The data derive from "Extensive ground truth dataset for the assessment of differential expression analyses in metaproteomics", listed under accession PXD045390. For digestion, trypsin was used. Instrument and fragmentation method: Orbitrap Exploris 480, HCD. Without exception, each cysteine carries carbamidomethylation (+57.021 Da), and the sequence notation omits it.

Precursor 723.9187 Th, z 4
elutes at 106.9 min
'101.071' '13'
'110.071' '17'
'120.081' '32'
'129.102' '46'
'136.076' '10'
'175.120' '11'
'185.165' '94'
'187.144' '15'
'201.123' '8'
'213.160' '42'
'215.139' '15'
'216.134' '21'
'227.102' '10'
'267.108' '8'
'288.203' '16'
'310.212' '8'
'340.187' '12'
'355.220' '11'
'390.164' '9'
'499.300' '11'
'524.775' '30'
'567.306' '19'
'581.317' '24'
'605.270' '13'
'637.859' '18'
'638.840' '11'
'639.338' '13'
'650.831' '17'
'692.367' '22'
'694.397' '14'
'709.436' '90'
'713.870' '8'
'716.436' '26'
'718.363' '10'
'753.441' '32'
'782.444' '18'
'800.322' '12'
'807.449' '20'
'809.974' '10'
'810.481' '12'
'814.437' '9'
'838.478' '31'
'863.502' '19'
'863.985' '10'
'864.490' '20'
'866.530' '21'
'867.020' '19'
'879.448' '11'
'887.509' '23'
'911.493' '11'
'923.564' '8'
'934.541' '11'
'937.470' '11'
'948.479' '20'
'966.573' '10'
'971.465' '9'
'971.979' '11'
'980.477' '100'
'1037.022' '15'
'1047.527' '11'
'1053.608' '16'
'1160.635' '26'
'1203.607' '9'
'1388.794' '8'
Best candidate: LTLKNPDEHIILPEIISKEPLGPAVR - firm, 99%
Modifications: none
Elemental formula: C132H222N34O38
Monoisotopic mass: 2891.6484 Da
Precursor error: -0.9 ppm
Share of listed intensity explained: 38%
Backbone bonds with an ion: 15 of 25
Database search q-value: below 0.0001
Protein: General L-amino acid-binding periplasmic protein AapJ (aapJ, Q52812)
Protein positions: 206-231
Taxon: Rhizobium johnstonii
Observed mass: 2891.646 Da
Residues whose order the peaks leave open: L1-T2, L3-D7, P13-E14, P20-L21, G22-V25
Ion assignments:
imm H	110.071
y1+	175.120
a2+	187.144
b2+	215.139
b3-H2O+	310.212
internal LPE	340.187
y7++	355.220
y5+	499.300
b9++	524.775
b10++	581.317
b11++	637.859
b12++	694.397
y7+	709.436
y14++	753.441
b7+	782.444
b14++	807.449
y15++	809.974
y15++ M+1	810.481
y8+	838.478
b15++	863.985
b15++ M+1	864.490
y16++	866.530
b8+	911.493
y9+	966.573
y10+	1053.608